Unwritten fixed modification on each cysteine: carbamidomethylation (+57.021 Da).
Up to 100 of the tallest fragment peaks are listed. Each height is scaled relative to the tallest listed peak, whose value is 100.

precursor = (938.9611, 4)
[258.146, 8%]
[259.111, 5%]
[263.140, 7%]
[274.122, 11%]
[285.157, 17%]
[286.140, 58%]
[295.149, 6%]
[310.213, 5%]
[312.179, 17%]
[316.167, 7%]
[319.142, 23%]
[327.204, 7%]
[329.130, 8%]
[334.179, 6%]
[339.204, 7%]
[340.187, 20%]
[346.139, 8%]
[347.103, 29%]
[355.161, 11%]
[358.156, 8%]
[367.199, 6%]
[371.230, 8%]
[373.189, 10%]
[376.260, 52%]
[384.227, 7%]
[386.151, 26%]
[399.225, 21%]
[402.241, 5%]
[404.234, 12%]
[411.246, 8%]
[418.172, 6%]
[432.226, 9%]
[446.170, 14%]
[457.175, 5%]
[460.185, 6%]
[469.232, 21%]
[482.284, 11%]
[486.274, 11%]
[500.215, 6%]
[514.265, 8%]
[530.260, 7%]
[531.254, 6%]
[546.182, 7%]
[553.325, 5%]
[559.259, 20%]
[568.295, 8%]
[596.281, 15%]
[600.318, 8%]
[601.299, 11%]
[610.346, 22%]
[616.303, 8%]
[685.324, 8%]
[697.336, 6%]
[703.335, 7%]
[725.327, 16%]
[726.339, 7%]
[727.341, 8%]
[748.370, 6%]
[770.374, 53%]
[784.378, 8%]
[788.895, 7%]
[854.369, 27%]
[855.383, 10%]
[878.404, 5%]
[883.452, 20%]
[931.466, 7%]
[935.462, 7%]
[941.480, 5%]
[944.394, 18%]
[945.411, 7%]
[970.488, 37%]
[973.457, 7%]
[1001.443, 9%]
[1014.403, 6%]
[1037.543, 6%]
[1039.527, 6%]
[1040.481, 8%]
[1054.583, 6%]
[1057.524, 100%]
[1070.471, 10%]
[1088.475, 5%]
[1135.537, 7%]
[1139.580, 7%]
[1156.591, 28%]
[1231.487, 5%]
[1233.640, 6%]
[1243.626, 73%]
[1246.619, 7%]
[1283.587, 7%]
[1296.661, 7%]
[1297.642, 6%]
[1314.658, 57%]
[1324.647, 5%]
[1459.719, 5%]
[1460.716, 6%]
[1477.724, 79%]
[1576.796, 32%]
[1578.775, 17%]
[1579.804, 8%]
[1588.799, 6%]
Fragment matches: 258.146 (a3) | 263.140 (internal VY) | 274.122 (internal LC) | 285.157 (internal GNI) | 286.140 (b3) | 295.149 (y2-NH3) | 312.179 (y2) | 316.167 (internal FSV-H2O) | 319.142 (internal FGN) | 327.204 (internal NIV) | 329.130 (internal CPA) | 334.179 (internal FSV) | 340.187 (internal PLE) | 371.230 (a4) | 373.189 (internal VLC) | 384.227 (internal GNIV) | 386.151 (internal CPAG) | 399.225 (b4) | 411.246 (y3) | 432.226 (internal FGNI) | 469.232 (internal PLEE) | 482.284 (y4) | 500.215 (internal CPLE) | 553.325 (y5) | 559.259 (b5) | 610.346 (y6) | 616.303 (internal PLEEF) | 703.335 (internal PLEEFS) | 727.341 (b7) | 770.374 (y7) | 784.378 (b8) | 788.895 (y15^2) | 883.452 (y8) | 944.394 (b9) | 970.488 (y9) | 1039.527 (y10-H2O) | 1057.524 (y10) | 1139.580 (y11-NH3) | 1156.591 (y11) | 1243.626 (y12) | 1283.587 (b12) | 1296.661 (y13-H2O) | 1297.642 (y13-NH3) | 1314.658 (y13) | 1459.719 (y14-H2O) | 1460.716 (y14-NH3) | 1477.724 (y14) | 1576.796 (y15)
Matches:
1. ADVLCPAGCPLEEFSVFGNIVYASVSSICGAAVHR | 0.99
Molecular formula: C164H254N44O51S3
Cleavages seen: 21 of 34
Source protein: Cochlin (COCH, P84552)
Protein positions: 46-80
Protein's organism: Cavia porcellus
Precursor neutral mass: 3751.815 Da
Order not fixed by the main ion series: A1-V3, P6-A7, P10-E12, E13-I20, H34-R35

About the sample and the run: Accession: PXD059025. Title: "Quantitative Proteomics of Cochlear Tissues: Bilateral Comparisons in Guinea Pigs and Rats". Organisms in this study: Rattus norvegicus and Cavia porcellus. Conditions of this sample: run type: fraction series; material: cochlea (whole tissue); health: healthy; extract: SDS-PAGE in-gel trypsin digest; fraction: gel slice 4. The proteins underwent trypsin digestion. Measured on Q Exactive (HCD).